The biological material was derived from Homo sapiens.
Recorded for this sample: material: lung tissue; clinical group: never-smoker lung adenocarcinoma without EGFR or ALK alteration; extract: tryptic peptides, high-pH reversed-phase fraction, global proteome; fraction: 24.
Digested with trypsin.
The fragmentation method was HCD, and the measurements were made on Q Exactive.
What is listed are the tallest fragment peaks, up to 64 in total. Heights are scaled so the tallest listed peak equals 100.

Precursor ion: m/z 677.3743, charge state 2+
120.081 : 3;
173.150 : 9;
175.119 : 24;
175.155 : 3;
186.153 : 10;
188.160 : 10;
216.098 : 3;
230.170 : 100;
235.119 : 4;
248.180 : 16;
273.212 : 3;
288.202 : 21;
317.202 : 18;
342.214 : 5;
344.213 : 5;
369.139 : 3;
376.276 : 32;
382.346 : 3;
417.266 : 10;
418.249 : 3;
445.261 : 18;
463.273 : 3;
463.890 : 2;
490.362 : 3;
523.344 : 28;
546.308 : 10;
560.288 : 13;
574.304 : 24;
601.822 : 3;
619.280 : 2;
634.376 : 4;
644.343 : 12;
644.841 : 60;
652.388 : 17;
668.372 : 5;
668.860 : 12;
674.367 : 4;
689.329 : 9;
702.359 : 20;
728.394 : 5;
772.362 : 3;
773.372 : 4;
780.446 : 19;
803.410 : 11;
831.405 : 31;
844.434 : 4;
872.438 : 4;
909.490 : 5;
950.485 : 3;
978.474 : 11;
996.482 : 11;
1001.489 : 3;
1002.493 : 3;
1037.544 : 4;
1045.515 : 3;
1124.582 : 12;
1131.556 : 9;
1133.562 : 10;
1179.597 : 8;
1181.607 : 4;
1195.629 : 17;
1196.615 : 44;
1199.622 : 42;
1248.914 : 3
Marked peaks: F immonium (120.081); cleaved tag (230.170); b1 (317.202); y1 (376.276); a2 (417.266); b2 (445.261); y2 (523.344); a3 (546.308); b3 (574.304); y3-H2O (634.376); y3 (652.388); prec-H2O²⁺ (668.372); prec-NH3²⁺ (668.860); a4 (674.367); b4 (702.359); y4 (780.446); a5 (803.410); b5 (831.405); y5 (909.490); a6 (950.485); b6 (978.474); y6 (1037.544)
Peptide: [TMT6plex]-SQEQEFK[TMT6plex]
Chance of being right: 99%
Mods: a TMT 6/10/11-plex tag on the N-terminus and a TMT 6/10/11-plex tag on K7; Molecular formula: C54[13C]8H98N12[15N]2O19; Monoisotopic mass: 1352.7342 Da; Backbone bonds with an ion: 6 of 6; Source protein: Coiled-coil domain-containing protein 93 (CCDC93, Q567U6); Residues: 398-404; Taxon: Homo sapiens; Precursor neutral mass: 1352.734 Da